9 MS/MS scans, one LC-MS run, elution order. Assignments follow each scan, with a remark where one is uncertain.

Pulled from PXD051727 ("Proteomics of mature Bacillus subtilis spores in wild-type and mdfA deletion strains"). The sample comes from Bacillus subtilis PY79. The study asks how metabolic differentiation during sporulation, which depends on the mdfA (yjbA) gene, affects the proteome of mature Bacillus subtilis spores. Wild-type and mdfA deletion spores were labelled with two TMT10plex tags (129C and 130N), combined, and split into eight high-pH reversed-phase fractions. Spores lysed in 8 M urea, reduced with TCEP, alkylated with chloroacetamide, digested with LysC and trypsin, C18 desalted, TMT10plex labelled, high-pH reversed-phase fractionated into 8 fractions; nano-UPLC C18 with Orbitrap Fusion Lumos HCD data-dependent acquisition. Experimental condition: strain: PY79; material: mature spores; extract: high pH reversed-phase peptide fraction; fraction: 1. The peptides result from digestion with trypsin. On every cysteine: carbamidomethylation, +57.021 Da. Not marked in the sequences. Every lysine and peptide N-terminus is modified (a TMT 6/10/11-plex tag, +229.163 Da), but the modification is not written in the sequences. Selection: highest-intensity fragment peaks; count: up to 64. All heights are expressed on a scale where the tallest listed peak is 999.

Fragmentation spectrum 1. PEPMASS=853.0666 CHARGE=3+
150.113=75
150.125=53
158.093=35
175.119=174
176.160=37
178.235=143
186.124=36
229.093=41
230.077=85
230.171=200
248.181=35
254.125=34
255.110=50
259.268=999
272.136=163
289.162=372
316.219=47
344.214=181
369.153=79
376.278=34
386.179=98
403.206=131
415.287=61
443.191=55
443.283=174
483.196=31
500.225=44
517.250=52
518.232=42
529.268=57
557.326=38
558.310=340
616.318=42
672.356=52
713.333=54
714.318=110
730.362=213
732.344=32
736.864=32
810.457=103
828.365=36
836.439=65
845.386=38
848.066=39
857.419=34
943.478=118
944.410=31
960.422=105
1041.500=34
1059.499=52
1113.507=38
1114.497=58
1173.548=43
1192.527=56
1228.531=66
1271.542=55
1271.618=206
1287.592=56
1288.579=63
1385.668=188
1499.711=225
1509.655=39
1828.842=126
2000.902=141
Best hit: NVN(+0.98)NRDNVDNNVNDNVNNNR (prob. 0.60) / NVNN(+0.98)RDNVDNNVNDNVNNNR (prob. 0.35)
The peaks do not settle the modification site.
Assignments (best match): y1 (175.12) | y2 (289.16) | y3 (403.21) | y4 (517.25) | y5 (616.32) | y6 (730.36) | y7 (845.39) | b1 (344.21) | b2 (443.28) | b3 (558.31) | b4 (672.36) | b6 (943.48) | b7++ (529.27) | b9 (1271.62) | b10 (1385.67) | b11 (1499.71) | y1-NH3 (158.09) | y2-NH3 (272.14) | y3-NH3 (386.18) | y4-NH3 (500.23) | y6-NH3 (713.33) | y7-NH3 (828.37) | a1 (316.22) | a2 (415.29) | int NN (229.09) | int N(+0.98)N (230.08) | int NVDN (443.19) | intact tag (230.17)

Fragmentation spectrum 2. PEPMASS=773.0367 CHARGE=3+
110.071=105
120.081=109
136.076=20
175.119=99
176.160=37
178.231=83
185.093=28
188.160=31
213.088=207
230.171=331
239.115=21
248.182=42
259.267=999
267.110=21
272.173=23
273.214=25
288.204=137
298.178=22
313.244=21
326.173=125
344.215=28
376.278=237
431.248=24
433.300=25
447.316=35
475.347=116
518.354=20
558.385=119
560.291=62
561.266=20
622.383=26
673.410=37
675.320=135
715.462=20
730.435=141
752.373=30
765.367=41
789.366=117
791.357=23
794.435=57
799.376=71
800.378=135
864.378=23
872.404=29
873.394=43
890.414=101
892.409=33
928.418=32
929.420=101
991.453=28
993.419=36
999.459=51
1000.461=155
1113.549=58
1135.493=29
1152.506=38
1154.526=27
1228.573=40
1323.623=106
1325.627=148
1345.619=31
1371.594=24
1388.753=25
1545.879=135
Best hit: NSEN(+0.98)NTFDASNVGN(+0.98)M(+15.99)VK (prob. 0.95)
Assignments: y1 (376.28) | y2 (475.35) | y3 (622.38) | y5 (794.44) | b1 (344.22) | b2 (431.25) | b3 (560.29) | b4 (675.32) | b5 (789.37) | b6 (890.41) | b8 (1152.51) | y3-CH4SO (558.39) | y4-CH4SO (673.41) | y5-CH4SO (730.44) | b6-H2O (872.40) | b6-NH3 (873.39) | b8-NH3 (1135.49) | imm. F (120.08) | intact tag (230.17)

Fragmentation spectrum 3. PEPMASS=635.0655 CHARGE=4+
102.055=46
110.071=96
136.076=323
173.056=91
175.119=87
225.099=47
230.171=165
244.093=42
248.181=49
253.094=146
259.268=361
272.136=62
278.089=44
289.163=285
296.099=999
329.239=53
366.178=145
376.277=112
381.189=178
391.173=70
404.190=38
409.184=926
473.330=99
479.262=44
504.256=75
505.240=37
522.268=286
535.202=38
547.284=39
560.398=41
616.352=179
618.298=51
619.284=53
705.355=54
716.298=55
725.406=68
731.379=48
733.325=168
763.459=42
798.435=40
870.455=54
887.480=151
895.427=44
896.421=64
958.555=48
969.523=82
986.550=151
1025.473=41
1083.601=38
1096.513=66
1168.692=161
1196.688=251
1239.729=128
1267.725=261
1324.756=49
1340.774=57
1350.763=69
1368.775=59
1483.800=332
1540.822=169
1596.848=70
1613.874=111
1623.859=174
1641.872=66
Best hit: VTADDRVPLATDGTYNNTN(+0.98)NR (prob. 0.85)
Assignments: y1 (175.12) | y2 (289.16) | y3 (404.19) | y4 (505.24) | y5 (619.28) | y6 (733.33) | b1 (329.24) | b4 (616.35) | b5 (731.38) | b6 (887.48) | b7 (986.55) | b8 (1083.60) | b9 (1196.69) | b10 (1267.73) | b11 (1368.78) | b12 (1483.80) | b13 (1540.82) | b14 (1641.87) | y2-NH3 (272.14) | y6-NH3 (716.30) | y16-NH3++ (895.43) | b6-NH3 (870.46) | b7-NH3 (969.52) | b11-H2O (1350.76) | b14-H2O (1623.86) | a3 (473.33) | a7 (958.56) | a9 (1168.69) | a10 (1239.73) | a11 (1340.77) | a14 (1613.87) | int DG (173.06) | imm. Y (136.08) | intact tag (230.17)

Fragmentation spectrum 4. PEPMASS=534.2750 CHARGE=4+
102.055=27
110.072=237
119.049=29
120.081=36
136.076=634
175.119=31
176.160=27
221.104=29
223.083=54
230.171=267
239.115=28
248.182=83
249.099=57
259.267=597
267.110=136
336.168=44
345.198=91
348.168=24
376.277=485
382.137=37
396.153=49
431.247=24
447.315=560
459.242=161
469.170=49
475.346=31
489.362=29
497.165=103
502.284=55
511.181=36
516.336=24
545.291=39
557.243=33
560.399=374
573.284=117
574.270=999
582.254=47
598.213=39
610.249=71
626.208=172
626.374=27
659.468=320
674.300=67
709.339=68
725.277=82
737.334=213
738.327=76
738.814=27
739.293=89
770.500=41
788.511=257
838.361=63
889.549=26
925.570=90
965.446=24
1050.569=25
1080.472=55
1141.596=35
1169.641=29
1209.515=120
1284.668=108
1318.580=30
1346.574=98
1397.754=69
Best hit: DNN(+0.98)YLDDEHEVIAK (prob. 0.98)
Assignments: y1 (376.28) | y2 (447.32) | y3 (560.40) | y4 (659.47) | y5 (788.51) | y6 (925.57) | y8 (1169.64) | y9 (1284.67) | y10 (1397.75) | b1 (345.20) | b2 (459.24) | b3 (574.27) | b4 (737.33) | b6 (965.45) | b7 (1080.47) | b8 (1209.52) | b9 (1346.57) | y5-H2O (770.50) | b3-NH3 (557.24) | a2 (431.25) | a4 (709.34) | a9 (1318.58) | int EH-CO (239.12) | int EH-H2O (249.10) | int EH (267.11) | int DEH (382.14) | int EHE (396.15) | int DDEH (497.17) | int DEHE (511.18) | imm. E (102.06) | imm. H (110.07) | imm. Y (136.08) | intact tag (230.17)

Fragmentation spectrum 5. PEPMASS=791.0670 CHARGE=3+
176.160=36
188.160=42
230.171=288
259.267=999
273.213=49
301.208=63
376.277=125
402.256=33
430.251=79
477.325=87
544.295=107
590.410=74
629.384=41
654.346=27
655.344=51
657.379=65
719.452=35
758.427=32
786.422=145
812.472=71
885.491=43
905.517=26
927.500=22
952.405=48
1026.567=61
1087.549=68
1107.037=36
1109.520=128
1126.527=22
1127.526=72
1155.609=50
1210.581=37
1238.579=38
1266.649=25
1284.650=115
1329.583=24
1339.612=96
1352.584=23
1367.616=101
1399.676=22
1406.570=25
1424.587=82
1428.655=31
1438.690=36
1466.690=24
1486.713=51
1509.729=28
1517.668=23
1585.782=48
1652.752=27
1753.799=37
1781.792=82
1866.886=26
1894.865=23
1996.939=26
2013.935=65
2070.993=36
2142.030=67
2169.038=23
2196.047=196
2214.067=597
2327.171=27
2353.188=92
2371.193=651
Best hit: AENLEVSDEEVDAELTK, carrying a sodium ion in place of a proton (+21.982 Da) at an undetermined site (prob. 0.90)
Assignments: y1 (376.28) | y2 (477.33) | y3 (590.41) | y4 (719.45) | y6 (905.52) | y8 (1155.61) | y9 (1284.65) | y10 (1399.68) | y11 (1486.71) | y12 (1585.78) | y16 (2070.99) | b1 (301.21) | b2 (430.25) | b3 (544.30) | b4 (657.38) | b5 (786.42) | b6 (885.49) | b8 (1087.55) | b10 (1367.62) | b11 (1466.69) | b13 (1652.75) | b14 (1781.79) | b15 (1894.87) | y9-H2O (1266.65) | a1 (273.21) | a2 (402.26) | a4 (629.38) | a5 (758.43) | a11 (1438.69) | a14 (1753.80) | a15 (1866.89) | precursor (2371.19) | intact tag (230.17)

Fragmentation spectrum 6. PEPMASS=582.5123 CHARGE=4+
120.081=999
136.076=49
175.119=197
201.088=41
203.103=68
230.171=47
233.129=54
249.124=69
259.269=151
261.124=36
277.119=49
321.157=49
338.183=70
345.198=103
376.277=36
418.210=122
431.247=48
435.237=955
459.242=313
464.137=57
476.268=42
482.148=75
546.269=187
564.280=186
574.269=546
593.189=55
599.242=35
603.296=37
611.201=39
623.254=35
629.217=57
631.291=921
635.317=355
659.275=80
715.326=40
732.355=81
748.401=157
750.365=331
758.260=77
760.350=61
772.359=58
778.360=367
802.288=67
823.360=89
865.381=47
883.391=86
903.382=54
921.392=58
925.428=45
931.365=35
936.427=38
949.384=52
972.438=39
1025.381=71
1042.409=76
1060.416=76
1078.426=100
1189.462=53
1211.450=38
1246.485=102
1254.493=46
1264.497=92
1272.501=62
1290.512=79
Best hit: DNDGFFEETAAEIAEPYR with an aluminium ion in place of three protons (+23.958 Da); the site is not settled (prob. 0.90)
Assignments: y1 (175.12) | y2 (338.18) | y3 (435.24) | y4 (564.28) | y5 (635.32) | y6 (748.40) | y8 (972.44) | b1 (345.20) | b2 (459.24) | b3 (574.27) | b4 (631.29) | b5 (778.36) | b6 (925.43) | y2-NH3 (321.16) | y3-NH3 (418.21) | y7-H2O (883.39) | b5-H2O (760.35) | a2 (431.25) | a3 (546.27) | a4 (603.30) | a5 (750.37) | int AE (201.09) | int PY-CO (233.13) | int FE-CO (249.12) | int PY (261.12) | int FE (277.12) | imm. F (120.08) | imm. Y (136.08) | intact tag (230.17)

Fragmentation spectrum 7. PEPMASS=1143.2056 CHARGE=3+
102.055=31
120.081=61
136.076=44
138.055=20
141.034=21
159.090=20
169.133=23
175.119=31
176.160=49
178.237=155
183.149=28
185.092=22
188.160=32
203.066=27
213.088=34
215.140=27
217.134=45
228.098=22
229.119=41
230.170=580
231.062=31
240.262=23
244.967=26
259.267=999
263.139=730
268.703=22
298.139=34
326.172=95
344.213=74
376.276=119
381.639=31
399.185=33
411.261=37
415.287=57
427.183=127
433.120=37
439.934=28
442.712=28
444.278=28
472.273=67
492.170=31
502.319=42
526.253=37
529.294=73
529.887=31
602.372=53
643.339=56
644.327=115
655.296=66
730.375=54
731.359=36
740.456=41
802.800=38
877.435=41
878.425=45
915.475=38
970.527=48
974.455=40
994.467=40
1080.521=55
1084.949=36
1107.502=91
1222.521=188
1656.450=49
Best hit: NQGN(+0.98)SFNDDPFANDGKPIDISDDDLPF as its M+1 isotope (prob. 0.80) / NQGNSFN(+0.98)DDPFAN(+0.98)DGKPIDISDDDLPF (prob. 0.05)
Assignments (best match): y2 (263.14) | b1 (344.21) | b2 (472.27) | b3 (529.29) | b4 (644.33) | b5 (731.36) | b6 (878.43) | b8 (1107.50) | b9 (1222.52) | b7-H2O (974.46) | a2 (444.28) | int PID (326.17) | int SDDD (433.12) | imm. F (120.08) | intact tag (230.17)

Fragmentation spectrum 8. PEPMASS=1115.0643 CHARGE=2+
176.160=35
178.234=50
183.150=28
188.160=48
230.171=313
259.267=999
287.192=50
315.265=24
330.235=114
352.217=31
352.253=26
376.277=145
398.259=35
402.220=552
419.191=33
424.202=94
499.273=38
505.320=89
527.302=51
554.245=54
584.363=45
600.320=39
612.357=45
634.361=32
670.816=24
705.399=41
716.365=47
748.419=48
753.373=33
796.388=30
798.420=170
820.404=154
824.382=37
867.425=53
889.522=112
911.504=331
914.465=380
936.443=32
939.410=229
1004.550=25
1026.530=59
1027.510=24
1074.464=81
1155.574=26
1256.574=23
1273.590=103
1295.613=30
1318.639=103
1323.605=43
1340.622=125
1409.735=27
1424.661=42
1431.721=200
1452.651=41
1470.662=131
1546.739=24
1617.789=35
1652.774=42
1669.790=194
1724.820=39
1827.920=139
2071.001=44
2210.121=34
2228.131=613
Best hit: unknown

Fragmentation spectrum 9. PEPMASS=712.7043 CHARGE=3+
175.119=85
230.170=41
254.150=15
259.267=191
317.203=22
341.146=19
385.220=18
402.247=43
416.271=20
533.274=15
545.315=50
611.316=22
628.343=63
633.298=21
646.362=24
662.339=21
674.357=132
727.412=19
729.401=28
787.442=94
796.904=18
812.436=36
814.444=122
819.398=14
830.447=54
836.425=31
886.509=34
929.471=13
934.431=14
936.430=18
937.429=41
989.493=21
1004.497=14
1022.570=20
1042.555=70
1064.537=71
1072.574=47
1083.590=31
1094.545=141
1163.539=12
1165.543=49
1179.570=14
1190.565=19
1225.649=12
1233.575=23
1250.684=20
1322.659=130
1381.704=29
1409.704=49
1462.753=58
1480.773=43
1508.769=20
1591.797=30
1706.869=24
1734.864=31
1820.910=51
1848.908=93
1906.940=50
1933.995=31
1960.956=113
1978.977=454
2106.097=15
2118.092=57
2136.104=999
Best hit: SVEELVADLDSVPENIR and a sodium ion in place of a proton (+21.982 Da), position not fixed by the fragments (prob. 0.90)
Assignments: y1 (175.12) | y3 (402.25) | y5 (628.34) | y6 (727.41) | y7 (814.44) | y8 (929.47) | y9 (1042.56) | y10 (1179.57) | y13 (1462.75) | y14 (1591.80) | b1 (317.20) | b2 (416.27) | b3 (545.32) | b4 (674.36) | b5 (787.44) | b6 (886.51) | b10 (1322.66) | b11 (1409.70) | b12 (1508.77) | b14 (1734.86) | b15 (1848.91) | y3-NH3 (385.22) | y5-NH3 (611.32) | y11-NH3 (1233.58) | a4 (646.36) | a11 (1381.70) | a12 (1480.77) | a14 (1706.87) | a15 (1820.91) | precursor (2136.10) | int PEN (341.15) | intact tag (230.17)